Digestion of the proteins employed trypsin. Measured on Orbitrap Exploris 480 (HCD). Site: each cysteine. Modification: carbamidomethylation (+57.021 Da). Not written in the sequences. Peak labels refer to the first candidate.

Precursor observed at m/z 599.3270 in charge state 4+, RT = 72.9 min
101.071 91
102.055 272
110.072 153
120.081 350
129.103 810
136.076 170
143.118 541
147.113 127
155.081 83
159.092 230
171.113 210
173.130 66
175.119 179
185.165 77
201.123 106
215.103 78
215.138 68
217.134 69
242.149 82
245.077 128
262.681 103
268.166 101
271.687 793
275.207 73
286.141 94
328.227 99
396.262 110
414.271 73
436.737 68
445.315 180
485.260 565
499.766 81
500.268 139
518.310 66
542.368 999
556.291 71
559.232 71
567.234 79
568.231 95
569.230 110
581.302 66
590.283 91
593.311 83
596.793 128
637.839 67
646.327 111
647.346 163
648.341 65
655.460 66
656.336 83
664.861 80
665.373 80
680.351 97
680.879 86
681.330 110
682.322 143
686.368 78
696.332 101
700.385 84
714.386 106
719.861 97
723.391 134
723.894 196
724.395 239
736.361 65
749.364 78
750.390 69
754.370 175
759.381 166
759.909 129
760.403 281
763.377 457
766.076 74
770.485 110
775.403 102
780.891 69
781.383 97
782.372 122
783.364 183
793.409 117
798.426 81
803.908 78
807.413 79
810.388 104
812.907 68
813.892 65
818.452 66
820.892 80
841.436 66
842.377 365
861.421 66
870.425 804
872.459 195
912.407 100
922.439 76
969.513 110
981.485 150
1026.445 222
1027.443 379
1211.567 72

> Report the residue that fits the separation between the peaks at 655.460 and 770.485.
The spacing comes out at 115.025. That corresponds to aspartate (D), residue mass 115.027.

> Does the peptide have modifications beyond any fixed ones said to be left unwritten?
No reportable modification.

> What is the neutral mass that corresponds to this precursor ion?
2393.279 Da, the result of (m/z minus 1.00728) times 4.

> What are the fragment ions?
  147.113 y1
  275.207 y2
  445.315 y4
  542.368 y5
  271.687 y5^2+
  655.460 y6
  328.227 y6^2+
  770.485 y7
  665.373 y18^3+
  215.103 b2
  596.793 b10^2+
  646.327 b11^2+
  719.861 b12^2+
  763.377 b13^2+
  812.907 b14^2+
  870.425 b15^2+
  129.103 y1-H2O
  754.370 b13-H2O^2+
  803.908 b14-H2O^2+
  861.421 b15-H2O^2+
  268.166 internal-LPG
  396.262 internal-PGLK
  680.351 internal-PQAHVF
  101.071 imm(Q)
  102.055 imm(E)
  110.072 imm(H)
  120.081 imm(F)
  159.092 imm(W)

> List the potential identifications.
VDWKETPQAHVFSVDLPGLKK - 99%

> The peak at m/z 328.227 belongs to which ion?
m/z 328.227, ion y6^2+, the last 6 residues (LPGLKK), charge 2+.

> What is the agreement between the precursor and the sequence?
Since the calculated m/z is 599.3259, the error works out to +1.9 ppm.

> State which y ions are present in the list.
y1, y2, y4, y5, y6, y7 and y18.

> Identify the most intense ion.
m/z 542.368 = y5; the last 5 residues (PGLKK), charge 1+.